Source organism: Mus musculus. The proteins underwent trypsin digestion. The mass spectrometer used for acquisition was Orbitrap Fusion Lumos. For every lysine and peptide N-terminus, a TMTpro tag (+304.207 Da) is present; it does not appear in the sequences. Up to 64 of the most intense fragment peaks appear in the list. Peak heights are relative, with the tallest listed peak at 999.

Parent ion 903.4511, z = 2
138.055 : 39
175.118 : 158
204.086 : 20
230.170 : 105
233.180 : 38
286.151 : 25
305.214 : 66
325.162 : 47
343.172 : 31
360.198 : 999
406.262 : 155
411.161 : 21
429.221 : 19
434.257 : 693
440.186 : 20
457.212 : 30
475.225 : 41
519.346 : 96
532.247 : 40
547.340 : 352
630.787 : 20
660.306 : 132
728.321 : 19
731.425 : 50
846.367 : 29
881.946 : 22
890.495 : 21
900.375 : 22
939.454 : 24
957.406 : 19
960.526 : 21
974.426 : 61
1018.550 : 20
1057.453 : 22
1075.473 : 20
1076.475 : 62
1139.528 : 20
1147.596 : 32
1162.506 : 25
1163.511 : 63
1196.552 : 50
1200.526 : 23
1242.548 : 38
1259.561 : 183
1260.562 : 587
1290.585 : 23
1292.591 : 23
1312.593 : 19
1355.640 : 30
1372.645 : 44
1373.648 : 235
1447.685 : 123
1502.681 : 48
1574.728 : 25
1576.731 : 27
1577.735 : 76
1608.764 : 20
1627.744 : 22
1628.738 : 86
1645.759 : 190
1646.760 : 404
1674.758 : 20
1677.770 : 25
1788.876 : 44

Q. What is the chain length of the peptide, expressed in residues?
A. Residues: 15.

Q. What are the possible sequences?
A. ELPSTGAGEQGDGQR [high, 99%]

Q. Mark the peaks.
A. 175.12 = y1, 286.15 = y2-NH3, 305.21 = cleaved tag, 343.17 = y3-NH3, 360.20 = y3, 406.26 = a1, 434.26 = b1, 457.21 = y4-H2O, 475.23 = y4, 519.35 = a2, 532.25 = y5, 547.34 = b2, 660.31 = y6, 731.43 = b4, 846.37 = y8, 900.38 = y9-NH3, 957.41 = y10-NH3, 960.53 = b7, 974.43 = y10, 1075.47 = y11, 1162.51 = y12, 1259.56 = y13, 1372.65 = y14

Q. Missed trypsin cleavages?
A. Missed sites: 0.

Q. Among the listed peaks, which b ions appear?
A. b1, b2, b4 and b7.

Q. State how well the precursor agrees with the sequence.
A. We calculate m/z 903.4511, so the error is 0.0 ppm.

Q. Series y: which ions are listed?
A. y1, y3, y4, y5, y6, y8, y10, y11, y12, y13 and y14.